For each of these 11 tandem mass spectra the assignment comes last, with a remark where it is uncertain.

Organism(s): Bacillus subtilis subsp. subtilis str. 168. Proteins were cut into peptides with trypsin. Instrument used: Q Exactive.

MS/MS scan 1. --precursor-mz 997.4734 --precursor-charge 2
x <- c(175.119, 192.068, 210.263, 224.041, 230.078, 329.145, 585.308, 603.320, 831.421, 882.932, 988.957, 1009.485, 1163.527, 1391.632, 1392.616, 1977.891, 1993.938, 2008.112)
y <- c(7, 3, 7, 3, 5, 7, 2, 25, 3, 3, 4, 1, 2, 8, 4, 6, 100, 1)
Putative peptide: NDVLEFC[+71.0371]RDLDQQTAR - 0.90
Measured neutral mass: 1992.932 Da
What each peak is: {"175.119": "y1", "230.078": "b2", "329.145": "b3", "585.308": "y5-H2O", "603.320": "y5", "831.421": "y7", "882.932": "y14++", "988.957": "p-NH3++", "1163.527": "b9", "1391.632": "b11", "1993.938": "p"}

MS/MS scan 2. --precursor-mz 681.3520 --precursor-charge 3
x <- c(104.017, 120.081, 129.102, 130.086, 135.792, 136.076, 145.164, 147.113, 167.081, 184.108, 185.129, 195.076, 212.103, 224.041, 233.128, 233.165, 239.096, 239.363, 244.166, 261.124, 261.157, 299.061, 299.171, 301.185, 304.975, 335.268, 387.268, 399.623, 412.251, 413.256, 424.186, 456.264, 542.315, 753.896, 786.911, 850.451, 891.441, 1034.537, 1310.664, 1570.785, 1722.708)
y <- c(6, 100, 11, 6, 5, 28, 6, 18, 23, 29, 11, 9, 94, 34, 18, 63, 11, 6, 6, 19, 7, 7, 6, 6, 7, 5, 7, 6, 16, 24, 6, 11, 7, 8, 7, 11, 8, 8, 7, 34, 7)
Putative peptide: FLPNPYYIESM(+15.99)RPLTGK - 0.90
Modifications: oxidation on M11; Calculated mass: 2041.0343 Da; Measured neutral mass: 2041.034 Da
What each peak is: {"120.081": "imm F", "129.102": "y1-H2O", "130.086": "y1-NH3", "136.076": "imm Y", "147.113": "y1", "233.165": "a2", "261.157": "b2", "424.186": "int PYY", "891.441": "y15++", "1034.537": "y9", "1310.664": "y11", "1570.785": "y13"}

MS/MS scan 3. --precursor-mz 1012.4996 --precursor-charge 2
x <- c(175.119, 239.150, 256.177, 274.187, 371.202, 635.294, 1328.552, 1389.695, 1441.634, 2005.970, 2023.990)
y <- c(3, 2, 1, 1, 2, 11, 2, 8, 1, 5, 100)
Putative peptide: VRDVILAMTSSTDSQMNR - 0.90
Modifications: none; Calculated mass: 2022.9827 Da; Measured neutral mass: 2022.985 Da
What each peak is: {"175.119": "y1", "239.150": "b2-NH3", "256.177": "b2", "371.202": "b3", "635.294": "y5", "1328.552": "y12", "1389.695": "b13", "1441.634": "y13", "2023.990": "p"}

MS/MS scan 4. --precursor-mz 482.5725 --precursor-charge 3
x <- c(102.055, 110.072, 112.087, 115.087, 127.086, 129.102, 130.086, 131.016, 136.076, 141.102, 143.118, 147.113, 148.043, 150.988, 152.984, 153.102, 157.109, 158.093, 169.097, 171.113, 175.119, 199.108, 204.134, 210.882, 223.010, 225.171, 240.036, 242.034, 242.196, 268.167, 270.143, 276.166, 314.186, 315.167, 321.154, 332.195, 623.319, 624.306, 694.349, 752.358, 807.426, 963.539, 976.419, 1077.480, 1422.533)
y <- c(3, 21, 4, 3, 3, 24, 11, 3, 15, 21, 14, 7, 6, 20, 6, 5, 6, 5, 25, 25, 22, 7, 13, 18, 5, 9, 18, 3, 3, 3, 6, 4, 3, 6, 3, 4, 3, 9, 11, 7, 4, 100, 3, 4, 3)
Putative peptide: TPAVTSHEYQQGK - 0.99
Modifications: none; Calculated mass: 1444.6947 Da; Measured neutral mass: 1444.696 Da
What each peak is: {"102.055": "imm E", "110.072": "imm H", "129.102": "y1-H2O", "130.086": "y1-NH3", "136.076": "imm Y", "147.113": "y1", "171.113": "a2", "199.108": "b2", "204.134": "y2", "268.167": "int PAV", "270.143": "b3", "315.167": "y3-NH3", "332.195": "y3", "623.319": "y5", "624.306": "y11++", "694.349": "b7", "752.358": "y6", "1077.480": "y9"}

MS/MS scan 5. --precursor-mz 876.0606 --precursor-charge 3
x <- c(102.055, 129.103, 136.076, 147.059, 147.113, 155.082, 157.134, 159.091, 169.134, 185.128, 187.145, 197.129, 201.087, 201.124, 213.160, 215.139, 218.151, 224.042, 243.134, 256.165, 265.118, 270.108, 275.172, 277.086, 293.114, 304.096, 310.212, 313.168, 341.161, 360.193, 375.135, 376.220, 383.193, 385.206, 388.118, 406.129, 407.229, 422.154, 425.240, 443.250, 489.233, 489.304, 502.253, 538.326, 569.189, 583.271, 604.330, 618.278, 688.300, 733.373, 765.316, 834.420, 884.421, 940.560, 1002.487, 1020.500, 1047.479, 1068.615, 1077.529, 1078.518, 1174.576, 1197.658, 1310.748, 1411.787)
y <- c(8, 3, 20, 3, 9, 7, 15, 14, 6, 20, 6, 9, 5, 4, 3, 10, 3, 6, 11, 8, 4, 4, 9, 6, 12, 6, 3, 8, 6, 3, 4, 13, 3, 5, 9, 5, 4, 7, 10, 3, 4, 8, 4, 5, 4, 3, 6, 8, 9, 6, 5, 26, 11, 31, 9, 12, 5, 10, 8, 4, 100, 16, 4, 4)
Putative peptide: ALAEC[+71.0371]EPVYEEM[+15.9949]PGWTEDITGAK - 0.90
Measured neutral mass: 2625.160 Da
What each peak is: {"102.055": "imm E", "129.103": "y1-H2O", "136.076": "imm Y", "147.113": "y1", "155.082": "int PG", "157.134": "a2", "159.091": "imm W", "169.134": "int PV-CO", "185.128": "b2", "187.145": "int IT-CO", "197.129": "int PV", "201.087": "int AE", "201.124": "y2-NH3", "215.139": "int IT", "218.151": "y2", "256.165": "b3", "265.118": "int YE-CO", "275.172": "y3", "277.086": "int EM[+15.9949]", "293.114": "int YE", "304.096": "int EC[+71.0371]", "341.161": "int PGW", "360.193": "int PVY", "375.135": "int AEC[+71.0371]", "376.220": "y4", "385.206": "b4", "388.118": "int EEM[+15.9949]-H2O", "406.129": "int EEM[+15.9949]", "422.154": "int YEE", "489.233": "int EPVY", "489.304": "y5", "569.189": "int YEEM[+15.9949]", "604.330": "y6", "618.278": "int PVYEE", "688.300": "b6", "733.373": "y7", "765.316": "int PVYEEM[+15.9949]", "834.420": "y8", "884.421": "b8", "1002.487": "y9-H2O", "1020.500": "y9", "1047.479": "b9", "1077.529": "y10", "1174.576": "y11"}

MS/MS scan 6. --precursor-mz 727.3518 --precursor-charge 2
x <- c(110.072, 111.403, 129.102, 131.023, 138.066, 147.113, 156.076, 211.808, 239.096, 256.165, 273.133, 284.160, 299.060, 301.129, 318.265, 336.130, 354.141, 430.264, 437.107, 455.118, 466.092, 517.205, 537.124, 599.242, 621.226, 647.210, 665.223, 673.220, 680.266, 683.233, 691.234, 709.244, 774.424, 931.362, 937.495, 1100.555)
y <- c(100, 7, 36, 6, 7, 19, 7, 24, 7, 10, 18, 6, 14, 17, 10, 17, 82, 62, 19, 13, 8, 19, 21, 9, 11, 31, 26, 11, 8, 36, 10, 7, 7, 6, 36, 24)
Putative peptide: SEHYYSEKPSVK - 0.90
Modifications: none; Calculated mass: 1452.6885 Da; Measured neutral mass: 1452.689 Da
What each peak is: {"110.072": "imm H", "129.102": "y1-H2O", "147.113": "y1", "273.133": "int HY-CO", "284.160": "int PSV", "301.129": "int HY", "336.130": "b3-H2O", "354.141": "b3", "430.264": "y4", "517.205": "b4", "680.266": "b5", "774.424": "y7", "937.495": "y8", "1100.555": "y9"}

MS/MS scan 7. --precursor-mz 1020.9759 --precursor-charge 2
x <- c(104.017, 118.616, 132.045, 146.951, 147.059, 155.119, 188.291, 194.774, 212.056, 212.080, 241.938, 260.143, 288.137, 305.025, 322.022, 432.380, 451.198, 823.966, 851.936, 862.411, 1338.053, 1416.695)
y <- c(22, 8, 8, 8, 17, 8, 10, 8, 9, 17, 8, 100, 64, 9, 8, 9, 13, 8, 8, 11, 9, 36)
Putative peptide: C[+71.0371]IYSSPEAASVGLTEDEAK - 0.60
Measured neutral mass: 2039.937 Da
What each peak is: {"147.059": "a1", "260.143": "a2", "288.137": "b2", "451.198": "b3", "862.411": "y8", "1416.695": "y14"}

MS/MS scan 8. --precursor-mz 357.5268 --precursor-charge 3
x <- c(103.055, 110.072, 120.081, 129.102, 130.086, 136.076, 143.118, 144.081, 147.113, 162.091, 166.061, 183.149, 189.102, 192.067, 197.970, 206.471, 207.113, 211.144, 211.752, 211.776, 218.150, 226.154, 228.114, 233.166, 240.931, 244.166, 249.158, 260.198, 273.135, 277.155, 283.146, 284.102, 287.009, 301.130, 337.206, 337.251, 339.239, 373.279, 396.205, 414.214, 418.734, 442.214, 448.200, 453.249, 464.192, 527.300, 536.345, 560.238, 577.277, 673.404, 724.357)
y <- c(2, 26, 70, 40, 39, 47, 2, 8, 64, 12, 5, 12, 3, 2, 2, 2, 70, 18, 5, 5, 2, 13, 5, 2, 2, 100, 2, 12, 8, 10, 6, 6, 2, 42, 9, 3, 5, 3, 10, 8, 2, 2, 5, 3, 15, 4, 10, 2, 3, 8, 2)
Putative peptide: SFYHYLLK - 0.99
Modifications: none; Calculated mass: 1069.5597 Da; Measured neutral mass: 1069.559 Da
What each peak is: {"110.072": "imm H", "120.081": "imm F", "129.102": "y1-H2O", "130.086": "y1-NH3", "136.076": "imm Y", "147.113": "y1", "207.113": "a2", "249.158": "int YL-CO", "260.198": "y2", "273.135": "int YH-CO", "277.155": "int YL", "301.130": "int YH", "337.206": "y5++", "373.279": "y3", "414.214": "int HYL", "418.734": "y6++", "448.200": "int FYH", "464.192": "int YHY", "527.300": "int HYLL", "536.345": "y4", "577.277": "int YHYL", "673.404": "y5"}

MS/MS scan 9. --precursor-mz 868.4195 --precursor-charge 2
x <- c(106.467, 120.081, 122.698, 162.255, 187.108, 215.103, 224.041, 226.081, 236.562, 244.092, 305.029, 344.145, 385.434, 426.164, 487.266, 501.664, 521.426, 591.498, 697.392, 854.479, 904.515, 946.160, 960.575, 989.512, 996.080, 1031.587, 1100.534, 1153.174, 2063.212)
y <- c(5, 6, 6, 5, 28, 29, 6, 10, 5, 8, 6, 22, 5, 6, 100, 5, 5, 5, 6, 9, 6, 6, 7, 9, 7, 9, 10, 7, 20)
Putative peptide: DVEFQQYEPIPGWK - 0.90
Modifications: none; Calculated mass: 1734.8253 Da; Measured neutral mass: 1734.824 Da
What each peak is: {"120.081": "imm F", "187.108": "a2", "215.103": "b2", "344.145": "b3", "487.266": "y4", "989.512": "y8", "1100.534": "y9-NH3"}

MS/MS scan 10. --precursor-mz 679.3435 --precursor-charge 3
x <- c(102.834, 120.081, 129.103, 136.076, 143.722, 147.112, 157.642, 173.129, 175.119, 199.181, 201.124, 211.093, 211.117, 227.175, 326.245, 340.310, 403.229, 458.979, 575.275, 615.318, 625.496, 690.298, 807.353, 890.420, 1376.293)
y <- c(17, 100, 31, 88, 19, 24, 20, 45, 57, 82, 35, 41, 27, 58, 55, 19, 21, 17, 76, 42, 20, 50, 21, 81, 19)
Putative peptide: LIVLYDSNDISLDGDLDR - 0.90
Modifications: none; Calculated mass: 2035.0110 Da; Measured neutral mass: 2035.009 Da
What each peak is: {"136.076": "imm Y", "173.129": "int IS-CO", "175.119": "y1", "199.181": "a2", "201.124": "int IS", "227.175": "b2", "326.245": "b3", "403.229": "y3", "575.275": "y5", "690.298": "y6", "890.420": "y8"}

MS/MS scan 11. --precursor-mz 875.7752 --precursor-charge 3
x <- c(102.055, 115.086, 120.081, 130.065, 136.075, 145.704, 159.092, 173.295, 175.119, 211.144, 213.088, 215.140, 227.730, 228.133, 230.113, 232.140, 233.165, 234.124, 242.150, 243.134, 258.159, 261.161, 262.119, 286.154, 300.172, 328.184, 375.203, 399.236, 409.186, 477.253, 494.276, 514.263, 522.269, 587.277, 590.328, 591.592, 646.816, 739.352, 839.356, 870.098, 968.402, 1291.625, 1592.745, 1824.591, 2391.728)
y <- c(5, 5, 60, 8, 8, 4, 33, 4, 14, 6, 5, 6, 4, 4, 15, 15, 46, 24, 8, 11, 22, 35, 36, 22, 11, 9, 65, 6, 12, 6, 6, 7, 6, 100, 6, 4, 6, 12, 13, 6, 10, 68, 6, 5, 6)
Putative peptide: LFNFLWVIDWPLLEHDPEEGR - 0.99
Modifications: none; Calculated mass: 2624.3064 Da; Measured neutral mass: 2624.304 Da
What each peak is: {"102.055": "imm E", "120.081": "imm F", "159.092": "imm W", "175.119": "y1", "211.144": "int PL", "213.088": "int DP", "215.140": "int LE-CO", "232.140": "y2", "233.165": "a2", "234.124": "int FN-CO", "243.134": "int LE", "258.159": "int WV-CO", "261.161": "b2", "262.119": "int FN", "286.154": "int WV", "300.172": "int LW", "328.184": "int VID", "375.203": "b3", "399.236": "int LWV", "409.186": "int FNF", "494.276": "a4", "514.263": "int WVID", "522.269": "b4", "587.277": "y5", "590.328": "int PLLEH", "739.352": "y12++", "839.356": "y7", "870.098": "p-NH3+++", "968.402": "y8", "1291.625": "y11", "1592.745": "y13"}